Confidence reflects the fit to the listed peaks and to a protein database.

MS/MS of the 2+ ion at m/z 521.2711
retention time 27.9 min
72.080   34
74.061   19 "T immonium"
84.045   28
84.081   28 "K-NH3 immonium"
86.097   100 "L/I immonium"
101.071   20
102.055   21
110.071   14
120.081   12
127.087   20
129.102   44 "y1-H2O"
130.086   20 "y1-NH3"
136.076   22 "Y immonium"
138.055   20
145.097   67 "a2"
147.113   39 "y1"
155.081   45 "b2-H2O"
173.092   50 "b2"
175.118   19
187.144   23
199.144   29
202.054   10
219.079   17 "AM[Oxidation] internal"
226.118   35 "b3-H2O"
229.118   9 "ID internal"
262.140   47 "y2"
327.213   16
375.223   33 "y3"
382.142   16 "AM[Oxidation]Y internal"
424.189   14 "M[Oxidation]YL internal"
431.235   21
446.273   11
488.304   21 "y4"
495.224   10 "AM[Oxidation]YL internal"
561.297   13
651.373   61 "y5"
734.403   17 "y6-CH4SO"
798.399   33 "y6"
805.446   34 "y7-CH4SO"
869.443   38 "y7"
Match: ATAM[Oxidation]YLIDK
Estimated confidence: highly likely
Also possible: none close
Modified residues: oxidation on M4 | Formula: C46H76N10O15S | Explained intensity: 73% | Backbone bonds with an ion: 7 of 8 | Taxon: Sordaria macrospora | Measured neutral mass: 1040.528 Da | Order not shown by the fragments: A1-T2

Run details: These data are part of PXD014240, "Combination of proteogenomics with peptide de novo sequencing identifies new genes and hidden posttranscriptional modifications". Sample organism: Sordaria macrospora. Experimental condition: strain: R19027 (wild type); genotype: wild type; genome: PRJNA391581; material: mycelium; time: 7 days; medium: BMM liquid medium; method: trypsin digestion, pH 8. Digestion of the proteins employed trypsin.